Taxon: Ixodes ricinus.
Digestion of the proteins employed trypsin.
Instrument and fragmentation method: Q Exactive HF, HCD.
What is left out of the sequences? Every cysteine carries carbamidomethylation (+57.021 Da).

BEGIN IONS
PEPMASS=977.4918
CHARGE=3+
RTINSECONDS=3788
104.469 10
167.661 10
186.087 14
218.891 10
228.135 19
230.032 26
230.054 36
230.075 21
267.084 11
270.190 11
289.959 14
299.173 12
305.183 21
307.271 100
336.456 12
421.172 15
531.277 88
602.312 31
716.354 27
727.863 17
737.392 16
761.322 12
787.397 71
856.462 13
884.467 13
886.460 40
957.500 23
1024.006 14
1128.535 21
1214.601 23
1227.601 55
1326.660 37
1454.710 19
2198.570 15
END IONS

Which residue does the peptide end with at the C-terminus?
Residue: lysine (K).

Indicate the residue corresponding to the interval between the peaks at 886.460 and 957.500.
Taking the difference yields 71.040, in agreement with alanine (A), residue mass 71.037.

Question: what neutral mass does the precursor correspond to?
(m/z − 1.00728) × 3 = 2929.454 Da.

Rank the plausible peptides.
* NALSTLHFEDVVQVYEQAVANAPEASK, 0.99

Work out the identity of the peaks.
b(2)	186.087
internal-VQ	228.135
b(3)	299.173
y(3)	305.183
internal-YEQ	421.172
y(5)	531.277
y(6)	602.312
y(7)	716.354
b(13)++	727.863
b(7)	737.392
y(8)	787.397
a(8)	856.462
b(8)	884.467
y(9)	886.460
y(10)	957.500
y(19)++	1024.006
b(10)	1128.535
y(12)	1214.601
b(11)	1227.601
b(12)	1326.660
b(13)	1454.710

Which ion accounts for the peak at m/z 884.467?
You are looking at b(8) at m/z 884.467, which corresponds to the first 8 residues (NALSTLHF), charge 1+.

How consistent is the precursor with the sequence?
Referenced to the computed m/z of 977.4892, the error is +2.7 ppm.

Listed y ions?
y3, y5, y6, y7, y8, y9, y10, y12 and y19.

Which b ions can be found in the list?
b2, b3, b7, b8, b10, b11, b12 and b13.